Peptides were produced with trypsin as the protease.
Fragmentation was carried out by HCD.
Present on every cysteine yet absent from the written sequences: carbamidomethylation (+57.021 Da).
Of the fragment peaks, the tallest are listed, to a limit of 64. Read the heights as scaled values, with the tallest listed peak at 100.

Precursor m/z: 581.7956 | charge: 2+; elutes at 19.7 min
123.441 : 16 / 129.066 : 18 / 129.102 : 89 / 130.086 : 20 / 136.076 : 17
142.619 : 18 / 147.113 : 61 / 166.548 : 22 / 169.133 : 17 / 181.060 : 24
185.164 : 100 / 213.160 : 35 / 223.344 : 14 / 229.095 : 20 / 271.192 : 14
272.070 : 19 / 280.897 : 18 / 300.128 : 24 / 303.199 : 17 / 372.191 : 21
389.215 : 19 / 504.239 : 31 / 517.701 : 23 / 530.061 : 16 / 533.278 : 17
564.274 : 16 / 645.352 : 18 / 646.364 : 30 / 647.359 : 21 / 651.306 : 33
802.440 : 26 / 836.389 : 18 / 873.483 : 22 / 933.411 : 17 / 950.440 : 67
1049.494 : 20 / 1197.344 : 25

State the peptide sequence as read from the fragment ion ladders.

The neutral mass of the precursor (m/z 581.7956, 2+) is 1161.577 Da.

The y series goes from the C-terminus, and its starting value is water plus a proton (19.018):
y1 147.113: +128.095 = K
y3 389.215: +242.102 = perhaps N + Q (order unknown)
y4 504.239: +115.024 = D
y5 651.306: +147.067 = F
y7 836.389: +185.083 = perhaps A + N, or G + Q (order unknown)
y8 950.440: +114.051 = N
y9 1049.494: +99.054 = V
From the end of the y ladder to the whole peptide (MH+): 113.09 = L/I

Putting the steps together: LVN[185.083 Da]FD[242.102 Da]K. This is not a full sequence. Any L could be I.

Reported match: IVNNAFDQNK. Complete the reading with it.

- NA: calculated 185.080, observed 185.083
- QN: calculated 242.102, observed 242.102
Whole peptide: calculated 1161.578 Da, measured 1161.577.

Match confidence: high
Fragment matches:
185.164  a2
129.102  y1-H2O
950.440  y8
147.113  y1
213.160  b2
651.306  y5
504.239  y4
300.128  internal NNA
372.191  y3-NH3
1049.494  y9
130.086  y1-NH3
389.215  y3
836.389  y7
933.411  y8-NH3